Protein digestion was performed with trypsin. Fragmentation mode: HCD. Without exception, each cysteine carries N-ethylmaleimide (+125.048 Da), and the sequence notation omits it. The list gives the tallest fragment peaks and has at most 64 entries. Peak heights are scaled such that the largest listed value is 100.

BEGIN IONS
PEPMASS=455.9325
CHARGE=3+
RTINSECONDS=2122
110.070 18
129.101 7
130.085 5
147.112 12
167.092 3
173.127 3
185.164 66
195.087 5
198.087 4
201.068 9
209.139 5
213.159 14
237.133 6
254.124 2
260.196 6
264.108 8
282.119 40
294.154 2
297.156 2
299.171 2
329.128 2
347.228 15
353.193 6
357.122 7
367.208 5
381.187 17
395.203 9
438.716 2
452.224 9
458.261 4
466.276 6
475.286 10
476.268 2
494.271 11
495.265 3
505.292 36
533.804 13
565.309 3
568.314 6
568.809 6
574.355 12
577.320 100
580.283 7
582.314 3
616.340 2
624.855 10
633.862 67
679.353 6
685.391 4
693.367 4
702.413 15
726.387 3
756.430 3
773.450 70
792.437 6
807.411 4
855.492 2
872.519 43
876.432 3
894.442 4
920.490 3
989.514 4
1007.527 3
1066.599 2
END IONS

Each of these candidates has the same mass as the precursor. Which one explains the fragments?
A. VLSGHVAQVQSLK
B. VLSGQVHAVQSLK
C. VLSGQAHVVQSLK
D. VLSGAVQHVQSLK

VLSGHVAQVQSLK, candidate A. Count the b and y ions that match: 16 for A, 12 for B, 13 for C and 12 for D.

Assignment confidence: near certain
Fragment ions: y1 = 147.112; y2 = 260.196; y3 = 347.228; y4 = 475.286; y5 = 574.355; y6 = 702.413; y7 = 773.450; y8 = 872.519; y9++ = 505.292; y10 = 1066.599; y10++ = 533.804; y11++ = 577.320; y12++ = 633.862; b2 = 213.159; b5 = 494.271; b8 = 792.437; y1-H2O = 129.101; y1-NH3 = 130.085; y4-NH3 = 458.261; y6-NH3 = 685.391; y7-NH3 = 756.430; y8-NH3 = 855.492; y11-H2O++ = 568.314; y11-NH3++ = 568.809; y12-H2O++ = 624.855; a2 = 185.164; a5 = 466.276; GH-CO internal = 167.092; GH internal = 195.087; HV-CO internal = 209.139; HV internal = 237.133; SGH-H2O internal = 264.108; SGH internal = 282.119; GHV internal = 294.154; VAQ internal = 299.171; SGHV internal = 381.187; LSGH internal = 395.203; Imm-H = 110.070